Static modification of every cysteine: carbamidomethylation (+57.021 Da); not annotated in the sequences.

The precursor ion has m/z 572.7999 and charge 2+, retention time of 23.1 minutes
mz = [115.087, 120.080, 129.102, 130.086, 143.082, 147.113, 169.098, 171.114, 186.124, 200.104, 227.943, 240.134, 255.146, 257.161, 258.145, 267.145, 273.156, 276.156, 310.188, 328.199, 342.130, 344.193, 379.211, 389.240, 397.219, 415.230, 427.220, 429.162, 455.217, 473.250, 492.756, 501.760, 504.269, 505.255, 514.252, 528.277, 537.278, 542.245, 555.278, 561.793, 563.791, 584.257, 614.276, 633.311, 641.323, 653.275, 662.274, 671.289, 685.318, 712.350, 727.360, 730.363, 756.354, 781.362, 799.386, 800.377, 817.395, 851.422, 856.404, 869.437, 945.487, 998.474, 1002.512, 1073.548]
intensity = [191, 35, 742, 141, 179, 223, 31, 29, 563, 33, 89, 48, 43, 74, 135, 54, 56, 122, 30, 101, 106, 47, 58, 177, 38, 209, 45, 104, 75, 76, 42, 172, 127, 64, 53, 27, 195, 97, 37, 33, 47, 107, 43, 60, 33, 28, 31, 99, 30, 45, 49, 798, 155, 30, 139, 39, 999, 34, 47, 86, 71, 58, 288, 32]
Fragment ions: {"115.087": "a2", "129.102": "y1-H2O", "130.086": "y1-NH3", "143.082": "b2", "147.113": "y1", "186.124": "int(GK)", "200.104": "b3", "255.146": "int(GKS-H2O)", "257.161": "int(AGK)", "258.145": "y2-H2O", "273.156": "int(GKS)", "276.156": "y2", "310.188": "b4-H2O", "328.199": "b4", "342.130": "int(PED)", "344.193": "int(AGKS)", "389.240": "y3", "397.219": "b5-H2O", "415.230": "b5", "429.162": "int(SPED)", "455.217": "int(PEDL)", "473.250": "y8 2+", "492.756": "y9-H2O 2+", "501.760": "y9 2+", "504.269": "y4", "528.277": "y10-H2O 2+", "537.278": "y10 2+", "563.791": "p-H2O 2+", "584.257": "int(PEDLE)", "633.311": "y5", "641.323": "b7", "712.350": "y6-H2O", "730.363": "y6", "756.354": "b8", "799.386": "y7-H2O", "817.395": "y7", "851.422": "b9-H2O", "869.437": "b9", "945.487": "y8", "998.474": "b10", "1002.512": "y9", "1073.548": "y10"}
Best match: AAGKSPEDLEK, probability 0.90
PTMs: none
Chemical formula: C48H81N13O19
Calculated monoisotopic mass: 1143.5772 Da
Precursor mass error: +7.1 ppm
Explained intensity: 87%
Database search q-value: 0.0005
Observed mass: 1143.585 Da

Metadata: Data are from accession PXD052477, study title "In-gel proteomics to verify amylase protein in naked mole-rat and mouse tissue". The study's record names Mus musculus and Heterocephalus glaber. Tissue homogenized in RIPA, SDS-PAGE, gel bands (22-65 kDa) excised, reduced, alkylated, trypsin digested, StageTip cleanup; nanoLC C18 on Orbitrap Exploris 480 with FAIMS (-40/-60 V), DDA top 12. Recorded for this sample: extract: in-gel tryptic digest. Enzyme used for proteolysis: trypsin. Fragmentation was carried out by HCD, with Orbitrap Exploris 480 as the instrument.